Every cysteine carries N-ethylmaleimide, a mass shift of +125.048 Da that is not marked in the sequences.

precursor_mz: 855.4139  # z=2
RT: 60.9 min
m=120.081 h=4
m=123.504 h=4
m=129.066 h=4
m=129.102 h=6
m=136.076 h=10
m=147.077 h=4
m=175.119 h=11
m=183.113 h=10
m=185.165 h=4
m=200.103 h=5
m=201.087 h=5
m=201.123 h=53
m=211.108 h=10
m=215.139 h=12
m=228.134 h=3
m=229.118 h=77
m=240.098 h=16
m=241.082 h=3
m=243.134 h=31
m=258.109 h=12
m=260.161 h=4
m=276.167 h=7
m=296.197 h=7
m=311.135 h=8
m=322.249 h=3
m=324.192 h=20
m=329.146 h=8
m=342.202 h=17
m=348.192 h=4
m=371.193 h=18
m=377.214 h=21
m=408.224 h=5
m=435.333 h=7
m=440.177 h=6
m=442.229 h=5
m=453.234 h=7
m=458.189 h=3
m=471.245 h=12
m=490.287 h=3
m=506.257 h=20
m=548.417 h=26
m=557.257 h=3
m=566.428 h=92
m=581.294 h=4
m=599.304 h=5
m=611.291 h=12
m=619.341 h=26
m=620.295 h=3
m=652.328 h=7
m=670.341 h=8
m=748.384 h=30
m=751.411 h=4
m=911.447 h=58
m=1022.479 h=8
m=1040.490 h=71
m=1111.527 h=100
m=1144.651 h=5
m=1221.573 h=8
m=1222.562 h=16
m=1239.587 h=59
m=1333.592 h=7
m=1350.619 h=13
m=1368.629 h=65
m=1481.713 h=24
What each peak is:
- 175.119: y1 +R
- 276.167: y2 +T
- 377.214: y3 +T
- 506.257: y4 +E
- 619.341: y5 +L
- 748.384: y6 +E
- 911.447: y7 +Y
- 1040.490: y8 +E
- 1111.527: y9 +A
- 1239.587: y10 +Q
- 620.295: y10++
- 1368.629: y11 +E
- 1481.713: y12 +I
- 229.118: b2 +EV
- 342.202: b3 +I
- 471.245: b4 +E
- 599.304: b5 +Q
- 670.341: b6 +A
- 1022.479: y8-H2O
- 1221.573: y10-H2O
- 1222.562: y10-NH3
- 611.291: y10-H2O++
- 1350.619: y11-H2O
- 211.108: b2-H2O
- 324.192: b3-H2O
- 453.234: b4-H2O
- 581.294: b5-H2O
- 652.328: b6-H2O
- 201.123: a2
- 200.103: int QA
- 201.087: int AE
- 215.139: int IE-CO
- 240.098: int EQ-H2O
- 243.134: int IE
- 258.109: int EQ
- 311.135: int EQA-H2O
- 329.146: int EQA
- 371.193: int IEQ
- 442.229: int IEQA
- 458.189: int EQAE
- 136.076: imm. Y
Sequence: EVIEQAEYELETTR 0.99
Mods: none
Calculated monoisotopic mass: 1708.8156 Da
Mass error: -1.4 ppm
Matched intensity: 80%
Bonds covered: 12 of 13
Cleavage: one end was not made by the enzyme

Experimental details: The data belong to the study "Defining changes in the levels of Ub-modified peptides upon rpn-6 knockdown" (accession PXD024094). Material from Caenorhabditis elegans was analysed. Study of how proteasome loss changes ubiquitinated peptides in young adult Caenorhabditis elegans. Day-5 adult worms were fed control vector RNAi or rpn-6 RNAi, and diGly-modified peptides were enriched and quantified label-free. Worms lysed in urea, trypsin digested, diGly (K-ε-GG) antibody enrichment of Ub-peptides, C18 StageTip cleanup, label-free LC-MS/MS on Q Exactive Plus. Experimental condition: material: whole worms; genotype: wild type; time: day 5 of adulthood; extract: diGly (K-ε-GG) peptide enrichment; treatment: vector RNAi (control). Peptides were produced with trypsin as the protease. Ions fragmented via HCD.